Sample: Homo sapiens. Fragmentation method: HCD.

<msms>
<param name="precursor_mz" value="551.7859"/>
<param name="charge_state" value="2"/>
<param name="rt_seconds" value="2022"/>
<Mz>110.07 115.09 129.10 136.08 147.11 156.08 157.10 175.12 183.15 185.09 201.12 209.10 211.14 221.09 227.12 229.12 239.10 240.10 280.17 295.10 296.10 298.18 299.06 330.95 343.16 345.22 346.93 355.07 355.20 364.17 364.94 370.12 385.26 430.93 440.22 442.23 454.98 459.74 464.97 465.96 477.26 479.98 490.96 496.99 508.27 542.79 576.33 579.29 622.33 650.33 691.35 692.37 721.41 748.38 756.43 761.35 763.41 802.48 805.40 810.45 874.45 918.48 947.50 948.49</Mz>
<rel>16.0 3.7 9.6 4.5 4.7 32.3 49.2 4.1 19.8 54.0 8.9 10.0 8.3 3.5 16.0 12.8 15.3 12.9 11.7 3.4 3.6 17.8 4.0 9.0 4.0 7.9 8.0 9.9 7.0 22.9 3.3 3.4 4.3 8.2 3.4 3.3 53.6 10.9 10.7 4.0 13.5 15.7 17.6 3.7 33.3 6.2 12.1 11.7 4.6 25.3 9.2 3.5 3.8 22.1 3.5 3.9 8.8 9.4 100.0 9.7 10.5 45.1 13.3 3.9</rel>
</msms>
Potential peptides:
1. SPLGGDVLHAH	99%
Modified residues: none
Precursor error: +0.5 ppm
Protein: SAM pointed domain-containing Ets transcription factor (SPDEF, O95238)
Observed mass: 1101.557 Da
Fragment ions:
y8: 805.40
b2: 185.09
a2: 157.10
y9: 918.48
y10^2: 508.27
y1: 156.08
y3: 364.17
y7: 748.38
internal PL-CO: 183.15
b3: 298.18
y2: 227.12
immonium H: 110.07
y4: 477.26
b10: 947.50
y5: 576.33
b3-H2O: 280.17
y9^2: 459.74
y2-H2O: 209.10
y6: 691.35
internal PL: 211.14
b4: 355.20
internal LGGD: 343.16
internal PLGGD: 440.22